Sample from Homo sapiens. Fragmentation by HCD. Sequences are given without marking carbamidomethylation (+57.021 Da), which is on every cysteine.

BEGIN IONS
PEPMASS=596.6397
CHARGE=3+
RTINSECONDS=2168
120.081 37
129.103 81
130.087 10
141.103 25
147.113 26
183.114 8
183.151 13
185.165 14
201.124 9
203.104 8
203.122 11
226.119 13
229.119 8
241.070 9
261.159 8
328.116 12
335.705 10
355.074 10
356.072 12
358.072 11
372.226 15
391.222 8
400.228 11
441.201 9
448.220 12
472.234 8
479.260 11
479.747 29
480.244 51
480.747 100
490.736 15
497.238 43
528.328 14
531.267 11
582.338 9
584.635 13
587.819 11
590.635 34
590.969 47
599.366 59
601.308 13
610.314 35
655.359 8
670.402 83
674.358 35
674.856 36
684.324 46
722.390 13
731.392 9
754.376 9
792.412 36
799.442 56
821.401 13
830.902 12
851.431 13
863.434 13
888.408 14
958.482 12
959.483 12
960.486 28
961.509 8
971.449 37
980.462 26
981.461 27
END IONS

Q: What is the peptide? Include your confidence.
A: [Gln->pyro-Glu]-QSELKDFGTEAARPQK [0.99]

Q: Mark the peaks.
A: [(147.113, "y1"), (372.226, "y3"), (528.328, "y4"), (599.366, "y5"), (670.402, "y6"), (335.705, "y6(2+)"), (799.442, "y7"), (400.228, "y7(2+)"), (479.260, "y9(2+)"), (610.314, "y11(2+)"), (674.358, "y12(2+)"), (328.116, "b3"), (441.201, "b4"), (684.324, "b6"), (888.408, "b8"), (821.401, "b15(2+)"), (129.103, "y1-18"), (130.087, "y1-17"), (582.338, "y5-17"), (391.222, "y7-18(2+)"), (601.308, "y11-18(2+)"), (722.390, "y13-17(2+)"), (971.449, "b9-18"), (590.635, "p-18(3+)"), (590.969, "p-17(3+)"), (226.119, "internal PQ"), (448.220, "internal KDFG"), (120.081, "imm F"), (674.856, "y12(2+) M+1")]